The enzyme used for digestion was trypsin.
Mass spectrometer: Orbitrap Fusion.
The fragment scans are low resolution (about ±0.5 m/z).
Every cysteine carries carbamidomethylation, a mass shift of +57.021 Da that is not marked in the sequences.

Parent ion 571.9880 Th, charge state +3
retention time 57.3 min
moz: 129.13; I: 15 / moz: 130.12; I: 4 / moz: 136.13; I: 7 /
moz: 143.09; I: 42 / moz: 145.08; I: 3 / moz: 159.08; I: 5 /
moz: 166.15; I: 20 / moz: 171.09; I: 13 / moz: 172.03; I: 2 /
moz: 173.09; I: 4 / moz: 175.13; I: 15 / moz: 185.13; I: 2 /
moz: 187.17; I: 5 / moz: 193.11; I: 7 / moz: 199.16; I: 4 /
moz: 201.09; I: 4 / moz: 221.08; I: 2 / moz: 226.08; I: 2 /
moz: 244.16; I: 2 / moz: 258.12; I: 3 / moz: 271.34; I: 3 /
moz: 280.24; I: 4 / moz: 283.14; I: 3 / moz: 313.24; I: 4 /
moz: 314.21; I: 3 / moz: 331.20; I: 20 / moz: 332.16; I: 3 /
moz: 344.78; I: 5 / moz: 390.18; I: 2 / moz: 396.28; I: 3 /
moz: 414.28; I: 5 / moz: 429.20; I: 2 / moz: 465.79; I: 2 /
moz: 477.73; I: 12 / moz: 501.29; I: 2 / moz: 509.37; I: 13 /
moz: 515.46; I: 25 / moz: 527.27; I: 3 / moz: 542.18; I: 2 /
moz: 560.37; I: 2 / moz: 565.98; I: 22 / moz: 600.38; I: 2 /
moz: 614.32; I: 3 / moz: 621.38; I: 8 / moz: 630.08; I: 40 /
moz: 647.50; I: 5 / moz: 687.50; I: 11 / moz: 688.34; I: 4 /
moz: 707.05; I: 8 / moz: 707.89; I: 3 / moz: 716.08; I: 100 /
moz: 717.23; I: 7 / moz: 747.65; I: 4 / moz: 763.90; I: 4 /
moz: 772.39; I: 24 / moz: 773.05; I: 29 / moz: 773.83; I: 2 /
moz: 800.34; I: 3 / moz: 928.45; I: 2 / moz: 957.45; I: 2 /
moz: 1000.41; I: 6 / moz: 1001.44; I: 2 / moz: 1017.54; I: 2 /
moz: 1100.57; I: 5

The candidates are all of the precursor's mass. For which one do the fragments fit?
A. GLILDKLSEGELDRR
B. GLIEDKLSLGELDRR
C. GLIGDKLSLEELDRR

C.

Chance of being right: 0.99
Identified fragments: 716.08 (y12^2); 143.09 (a2); 630.08 (y10^2); 515.46 (y13^3); 772.39 (y13^2); 331.20 (y2); 166.15 (y2^2); 175.13 (y1); 171.09 (b2); 509.37 (y8^2); 477.73 (y12^3); 687.50 (y11^2); 707.05 (y12-H2O^2); 800.34 (y6-NH3); 465.79 (y7^2); 1017.54 (y8); 429.20 (y3-NH3)